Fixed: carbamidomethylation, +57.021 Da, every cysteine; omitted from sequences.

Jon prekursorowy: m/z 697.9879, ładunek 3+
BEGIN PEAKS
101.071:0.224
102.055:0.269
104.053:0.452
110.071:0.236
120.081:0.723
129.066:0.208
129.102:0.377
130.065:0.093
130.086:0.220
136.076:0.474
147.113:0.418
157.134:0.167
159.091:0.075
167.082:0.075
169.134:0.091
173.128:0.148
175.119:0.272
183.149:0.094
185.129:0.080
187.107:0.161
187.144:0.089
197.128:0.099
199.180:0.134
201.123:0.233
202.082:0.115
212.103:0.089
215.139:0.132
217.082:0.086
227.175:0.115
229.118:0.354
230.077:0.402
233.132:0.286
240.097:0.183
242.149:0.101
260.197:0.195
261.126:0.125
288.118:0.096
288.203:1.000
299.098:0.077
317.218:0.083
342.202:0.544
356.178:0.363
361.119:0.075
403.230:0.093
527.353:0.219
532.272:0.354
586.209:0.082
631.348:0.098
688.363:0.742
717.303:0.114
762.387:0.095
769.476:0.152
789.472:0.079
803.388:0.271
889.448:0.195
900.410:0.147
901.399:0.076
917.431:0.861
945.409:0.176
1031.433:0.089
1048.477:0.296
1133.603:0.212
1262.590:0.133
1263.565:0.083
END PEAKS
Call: NDSEASLIDVMNDGVEDLR, 99%
Modified residues: none
Monoisotopic mass: 2090.9426 Da
Precursor mass error: -0.4 ppm
Source protein: Glutathione S-transferase (gstp1.2, Q9DDU5)
Protein positions: 83-101
Order not fixed by the main ion series: N1-D2, S3-L7, I8-D9, G14-V15
Explained peaks: {"imm E": 102.055, "imm M": 104.053, "int SL-CO": 173.128, "y1": 175.119, "int LI-CO": 199.180, "int SL": 201.123, "a2": 202.082, "int SE": 217.082, "int LI": 227.175, "int ID": 229.118, "b2": 230.077, "int SEA": 288.118, "y2": 288.203, "b3-H2O": 299.098, "int LID": 342.202, "int MND": 361.119, "y3": 403.230, "y4": 532.272, "b6-H2O": 586.209, "y6": 688.363, "b7": 717.303, "y7": 803.388, "y8-NH3": 900.410, "y8": 917.431, "b9": 945.409, "y9": 1048.477}

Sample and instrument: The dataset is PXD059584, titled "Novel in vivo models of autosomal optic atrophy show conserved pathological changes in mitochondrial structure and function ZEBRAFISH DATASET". The sample originates from Danio rerio. Recorded for this sample: material: larval heads. Protease: trypsin. Measured on Q Exactive. Peaks come from MaxQuant's processed lists, in which most multiply charged fragments are given as 1+.